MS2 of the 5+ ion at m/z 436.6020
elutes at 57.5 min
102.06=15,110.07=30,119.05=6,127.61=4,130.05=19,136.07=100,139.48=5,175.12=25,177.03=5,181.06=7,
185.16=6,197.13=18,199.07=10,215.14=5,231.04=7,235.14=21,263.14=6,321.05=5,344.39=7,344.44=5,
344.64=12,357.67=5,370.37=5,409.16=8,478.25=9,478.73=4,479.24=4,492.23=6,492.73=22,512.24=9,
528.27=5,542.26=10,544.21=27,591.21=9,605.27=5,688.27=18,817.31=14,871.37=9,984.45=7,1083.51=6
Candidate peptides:
- QLAHDGHELVYVPC(+305.07)HR, probability 0.40
Annotated peaks:
y1	175.12
y4	817.31
y4²⁺	409.16
b6-NH3	605.27
b8-NH3	871.37
b9-NH3	984.45
b9-H2O²⁺	492.23
b9-NH3²⁺	492.73
b10-NH3	1083.51
b10-NH3²⁺	542.26
internal VP	197.13
internal VY-CO	235.14
internal VY	263.14
imm(E)	102.06
imm(H)	110.07
imm(Y)	136.07

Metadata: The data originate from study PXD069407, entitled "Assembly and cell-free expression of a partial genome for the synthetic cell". The sample: material: cell-free expression reaction (PURE system); time: 16 h at 37 °C; extract: tryptic digest. Proteolysis: trypsin. Source instrument: Q Exactive.